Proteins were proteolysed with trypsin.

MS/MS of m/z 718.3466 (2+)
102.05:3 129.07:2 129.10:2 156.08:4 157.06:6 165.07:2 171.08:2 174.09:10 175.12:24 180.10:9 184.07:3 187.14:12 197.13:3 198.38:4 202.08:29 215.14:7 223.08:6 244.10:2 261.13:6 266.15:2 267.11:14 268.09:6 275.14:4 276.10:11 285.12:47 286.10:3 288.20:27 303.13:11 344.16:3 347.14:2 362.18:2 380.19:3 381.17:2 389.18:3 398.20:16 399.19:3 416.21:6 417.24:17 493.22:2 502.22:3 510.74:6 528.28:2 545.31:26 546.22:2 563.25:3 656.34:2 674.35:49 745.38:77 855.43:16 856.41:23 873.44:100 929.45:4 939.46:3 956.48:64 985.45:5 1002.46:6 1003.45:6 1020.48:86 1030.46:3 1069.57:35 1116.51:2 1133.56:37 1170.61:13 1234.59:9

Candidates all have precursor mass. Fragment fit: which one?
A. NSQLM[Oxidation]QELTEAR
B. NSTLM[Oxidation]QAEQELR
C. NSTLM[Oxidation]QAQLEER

Option B: NSTLM[Oxidation]QAEQELR. b and y ions with a match: 3 for A, 15 for B and 12 for C.

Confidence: confident, 99%
What each peak is:
ion	m/z
y7	873.44
y8	1020.48
y6	745.38
y8-CH4SO	956.48
y5	674.35
b3-H2O	285.12
y9	1133.56
y9-CH4SO	1069.57
b2	202.08
y2	288.20
y4	545.31
y1	175.12
y7-NH3	856.41
y3	417.24
y7-H2O	855.43
b4-H2O	398.20
y10-CH4SO	1170.61
int TL-CO	187.14
b3	303.13
int M[Oxidation]Q	276.10
a2	174.09
y10	1234.59
int TL	215.14
y8-H2O	1002.46
y8^2	510.74
b4	416.21
int LM[Oxidation]	261.13
y8-NH3	1003.45
a3	275.14
int TL-H2O	197.13
b5	563.25
b3-NH3	286.10
b4-NH3	399.19
y8-NH3^2	502.22
b2-H2O	184.07
int LM[Oxidation]Q	389.18
imm. E	102.05
int M[Oxidation]QA	347.14
y4-NH3	528.28
y5-H2O	656.34
b5-NH3	546.22